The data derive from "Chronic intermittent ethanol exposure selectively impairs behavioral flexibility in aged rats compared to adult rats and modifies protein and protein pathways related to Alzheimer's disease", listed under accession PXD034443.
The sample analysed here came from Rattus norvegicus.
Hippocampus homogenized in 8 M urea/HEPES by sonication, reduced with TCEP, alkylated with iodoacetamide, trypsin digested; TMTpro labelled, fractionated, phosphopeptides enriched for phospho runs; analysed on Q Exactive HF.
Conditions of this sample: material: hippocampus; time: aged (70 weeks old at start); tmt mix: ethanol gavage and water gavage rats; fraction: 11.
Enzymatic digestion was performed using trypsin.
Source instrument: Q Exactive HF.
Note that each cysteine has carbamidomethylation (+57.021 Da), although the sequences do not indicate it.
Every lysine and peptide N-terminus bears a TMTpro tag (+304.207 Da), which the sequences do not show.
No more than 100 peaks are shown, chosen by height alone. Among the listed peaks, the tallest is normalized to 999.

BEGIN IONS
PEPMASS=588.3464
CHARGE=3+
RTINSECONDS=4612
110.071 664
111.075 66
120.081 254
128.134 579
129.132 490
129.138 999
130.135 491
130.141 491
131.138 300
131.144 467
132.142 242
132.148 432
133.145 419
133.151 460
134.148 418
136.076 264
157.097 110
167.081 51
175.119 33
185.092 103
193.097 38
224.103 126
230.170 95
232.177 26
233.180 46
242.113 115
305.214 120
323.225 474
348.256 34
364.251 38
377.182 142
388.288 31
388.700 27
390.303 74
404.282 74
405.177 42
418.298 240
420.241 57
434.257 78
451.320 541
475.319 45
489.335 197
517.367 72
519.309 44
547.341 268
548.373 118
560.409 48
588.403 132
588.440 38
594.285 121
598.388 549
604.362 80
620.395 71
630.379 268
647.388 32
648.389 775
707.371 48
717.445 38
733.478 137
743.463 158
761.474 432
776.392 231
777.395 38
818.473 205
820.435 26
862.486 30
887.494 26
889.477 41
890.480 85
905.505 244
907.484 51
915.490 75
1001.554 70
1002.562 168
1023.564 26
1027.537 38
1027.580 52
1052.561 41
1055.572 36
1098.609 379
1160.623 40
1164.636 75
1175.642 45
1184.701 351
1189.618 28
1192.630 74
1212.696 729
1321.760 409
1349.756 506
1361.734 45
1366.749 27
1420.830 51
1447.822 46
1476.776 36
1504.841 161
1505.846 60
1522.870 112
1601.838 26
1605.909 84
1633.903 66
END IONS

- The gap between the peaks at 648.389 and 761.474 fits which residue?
  For a gap of 113.085, the match is leucine or isoleucine (L/I), with residue mass 113.084.

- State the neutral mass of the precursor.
  From (m/z − 1.00728) × 3 we get 1762.017 Da.

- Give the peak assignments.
  451.320 [y1], 598.388 [y2], 818.473 [y4], 905.505 [y5], 418.298 [b1], 547.341 [b2], 648.389 [b3], 761.474 [b4], 887.494 [y5-18], 1098.609 [y7-17], 630.379 [b3-18], 743.463 [b4-18], 390.303 [a1], 620.395 [a3], 733.478 [a4], 224.103 [int PSG-18], 242.113 [int PSG], 405.177 [int PSGY], 120.081 [imm F], 136.076 [imm Y], 305.214 [tag ion], 128.134 [reporter ion], 129.132 [reporter ion], 129.138 [reporter ion], 130.135 [reporter ion], 130.141 [reporter ion], 131.138 [reporter ion], 131.144 [reporter ion], 132.142 [reporter ion], 132.148 [reporter ion], 133.145 [reporter ion], 133.151 [reporter ion], 134.148 [reporter ion]

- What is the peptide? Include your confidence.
  IETIPSGYFK, probability 99%

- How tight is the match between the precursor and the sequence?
  Taking 588.3460 as the calculated m/z, the error equals +0.7 ppm.

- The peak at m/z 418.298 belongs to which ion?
  The ion b1 accounts for m/z 418.298: the first residue (I), charge 1+.

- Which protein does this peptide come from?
  Prolargin (Prelp, Q9EQP5), residues 249 to 258.

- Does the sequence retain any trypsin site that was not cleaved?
  Zero.